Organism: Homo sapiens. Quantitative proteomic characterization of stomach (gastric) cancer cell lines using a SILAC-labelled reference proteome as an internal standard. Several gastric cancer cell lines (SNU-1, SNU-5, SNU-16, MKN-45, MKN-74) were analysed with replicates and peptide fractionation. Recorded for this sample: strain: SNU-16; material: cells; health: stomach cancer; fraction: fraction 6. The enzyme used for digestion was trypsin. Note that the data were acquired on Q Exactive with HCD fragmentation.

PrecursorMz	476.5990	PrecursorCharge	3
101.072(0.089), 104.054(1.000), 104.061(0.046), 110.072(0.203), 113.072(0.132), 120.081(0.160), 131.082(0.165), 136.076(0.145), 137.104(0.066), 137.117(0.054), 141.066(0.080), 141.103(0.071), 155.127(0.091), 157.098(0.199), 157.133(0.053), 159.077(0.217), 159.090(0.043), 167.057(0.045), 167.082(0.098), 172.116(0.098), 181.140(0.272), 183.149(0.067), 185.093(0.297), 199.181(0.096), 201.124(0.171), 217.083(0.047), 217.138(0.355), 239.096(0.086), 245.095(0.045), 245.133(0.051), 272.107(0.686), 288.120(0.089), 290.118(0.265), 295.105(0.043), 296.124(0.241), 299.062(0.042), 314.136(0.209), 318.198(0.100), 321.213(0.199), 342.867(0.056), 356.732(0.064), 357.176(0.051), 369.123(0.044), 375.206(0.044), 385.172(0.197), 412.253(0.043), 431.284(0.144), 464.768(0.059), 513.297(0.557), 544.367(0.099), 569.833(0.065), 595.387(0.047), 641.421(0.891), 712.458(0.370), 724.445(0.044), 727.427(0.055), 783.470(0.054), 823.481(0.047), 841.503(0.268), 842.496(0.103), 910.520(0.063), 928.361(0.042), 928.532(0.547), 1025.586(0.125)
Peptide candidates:
1) GTMIPSEAPLLHR(+6.02): 99%
PTMs: a heavy SILAC label on R13
Protein match: Large ribosomal subunit protein uL24m (MRPL24, Q96A35)
Protein's organism: Homo sapiens
Marked peaks:
* 104.054 = imm M
* 110.072 = imm H
* 131.082 = a2
* 141.066 = b2-H2O
* 157.098 = internal PS-CO
* 159.077 = b2
* 167.082 = internal PS-H2O
* 181.140 = y1
* 185.093 = internal PS
* 217.083 = internal SE
* 217.138 = internal MI-CO
* 245.133 = internal MI
* 272.107 = b3-H2O
* 288.120 = internal SEA
* 290.118 = b3
* 296.124 = internal PSE-H2O
* 314.136 = internal PSE
* 318.198 = y2
* 321.213 = y5^2
* 356.732 = y6^2
* 385.172 = internal PSEA
* 412.253 = y7-H2O^2
* 431.284 = y3
* 464.768 = y8^2
* 513.297 = y9^2
* 544.367 = y4
* 569.833 = y10^2
* 641.421 = y5
* 712.458 = y6
* 841.503 = y7
* 910.520 = y8-H2O
* 928.532 = y8
* 1025.586 = y9